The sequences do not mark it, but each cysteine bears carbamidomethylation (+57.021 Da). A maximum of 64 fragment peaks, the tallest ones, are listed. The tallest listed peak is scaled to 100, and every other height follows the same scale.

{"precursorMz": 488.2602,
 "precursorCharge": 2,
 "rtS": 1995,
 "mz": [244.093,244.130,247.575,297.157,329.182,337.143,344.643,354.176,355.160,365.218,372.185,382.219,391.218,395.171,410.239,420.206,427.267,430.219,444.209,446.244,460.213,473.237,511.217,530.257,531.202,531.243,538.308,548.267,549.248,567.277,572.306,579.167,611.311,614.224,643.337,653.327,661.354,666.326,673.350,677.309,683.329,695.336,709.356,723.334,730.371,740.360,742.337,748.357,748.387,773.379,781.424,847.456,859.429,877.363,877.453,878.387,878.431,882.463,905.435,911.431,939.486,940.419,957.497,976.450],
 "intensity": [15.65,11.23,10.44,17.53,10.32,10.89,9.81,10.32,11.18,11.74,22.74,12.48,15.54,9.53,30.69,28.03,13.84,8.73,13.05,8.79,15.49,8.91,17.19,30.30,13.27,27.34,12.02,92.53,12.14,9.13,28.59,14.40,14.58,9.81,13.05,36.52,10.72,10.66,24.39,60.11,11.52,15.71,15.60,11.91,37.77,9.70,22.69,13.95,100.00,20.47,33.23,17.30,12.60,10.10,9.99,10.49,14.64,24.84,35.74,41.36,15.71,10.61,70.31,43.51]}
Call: QVSLQDKTG 0.99
Elemental formula: C40H70N12O16 | Monoisotopic mass: 974.5033 Da | Precursor error: +2.6 ppm | Bonds covered: 5 of 8 | Source protein: Chymotrypsinogen A (P00766) | Position in protein: 30-38 | Precursor neutral mass: 974.506 Da
Peak identities: 420.206: y4, 548.267: y5, 661.354: y6, 748.387: y7, 847.456: y8, 530.257: y5-H2O, 531.243: y5-NH3, 643.337: y6-H2O, 730.371: y7-H2O, 297.157: b3-H2O, 410.239: b4-H2O, 653.327: b6-H2O, 781.424: b7-H2O, 391.218: b7-H2O^2, 882.463: b8-H2O, 329.182: int. SLQ, 444.209: int. SLQD, 473.237: int. QDKT

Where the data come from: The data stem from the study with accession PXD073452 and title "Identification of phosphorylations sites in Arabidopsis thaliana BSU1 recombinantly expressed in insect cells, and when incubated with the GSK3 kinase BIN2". The material is from Arabidopsis thaliana. Digest: chymotrypsin.